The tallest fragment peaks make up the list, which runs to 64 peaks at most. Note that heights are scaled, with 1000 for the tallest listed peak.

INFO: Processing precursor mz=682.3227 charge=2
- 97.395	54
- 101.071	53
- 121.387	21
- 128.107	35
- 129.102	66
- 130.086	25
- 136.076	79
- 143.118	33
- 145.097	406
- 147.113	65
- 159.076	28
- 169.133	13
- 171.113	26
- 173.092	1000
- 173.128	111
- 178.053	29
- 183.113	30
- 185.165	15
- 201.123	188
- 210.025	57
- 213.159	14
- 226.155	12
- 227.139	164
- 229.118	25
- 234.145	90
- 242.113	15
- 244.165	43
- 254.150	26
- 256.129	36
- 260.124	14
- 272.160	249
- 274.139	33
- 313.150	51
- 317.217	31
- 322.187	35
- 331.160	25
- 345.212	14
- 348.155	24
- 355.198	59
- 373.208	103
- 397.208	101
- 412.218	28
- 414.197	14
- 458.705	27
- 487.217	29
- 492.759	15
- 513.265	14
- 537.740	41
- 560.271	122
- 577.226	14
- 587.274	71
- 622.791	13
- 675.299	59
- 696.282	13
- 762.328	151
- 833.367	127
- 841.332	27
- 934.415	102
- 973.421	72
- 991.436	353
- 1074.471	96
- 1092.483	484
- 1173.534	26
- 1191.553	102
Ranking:
* TAVTGTASDYYSK: confident
Modifications: none; Molecular formula: C59H90N14O23; Precursor error: +0.4 ppm; Intensity explained: 86%; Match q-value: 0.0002; From protein: Perilipin (PLOB_00000791, A0ABN8N6X8); Species: Porites lobata; Precursor neutral mass: 1362.631 Da; Stretches of unproven order: T1-A2
Ion assignments: 129.10 y1-H2O, 130.09 y1-NH3, 136.08 imm. Y, 143.12 int. AV-CO, 145.10 a2, 147.11 y1, 159.08 int. TG, 171.11 int. AV, 173.09 b2, 173.13 int. VT-CO, 183.11 int. VT-H2O, 201.12 int. VT, 234.15 y2, 242.11 int. TGT-H2O, 244.17 a3, 254.15 b3-H2O, 260.12 int. TGT, 272.16 b3, 331.16 int. TGTA, 345.21 a4, 355.20 b4-H2O, 373.21 b4, 397.21 y3, 412.22 b5-H2O, 458.71 y8-H2O++, 487.22 y9-H2O++, 513.27 b6-H2O, 537.74 y10-H2O++, 560.27 y4, 587.27 y11-H2O++, 622.79 y12-H2O++, 675.30 y5, 762.33 y6, 833.37 y7, 934.42 y8, 973.42 y9-H2O, 991.44 y9, 1074.47 y10-H2O, 1092.48 y10, 1173.53 y11-H2O, 1191.55 y11

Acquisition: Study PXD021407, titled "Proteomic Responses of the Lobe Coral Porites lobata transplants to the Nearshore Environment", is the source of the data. The sample is from Porites lobata. Experimental condition: material: coral fragment; extract: host S9 post-mitochondrial protein fraction, tryptic digest. The digesting enzyme was trypsin. Peptides were fragmented with HCD and the spectra were recorded on Q Exactive.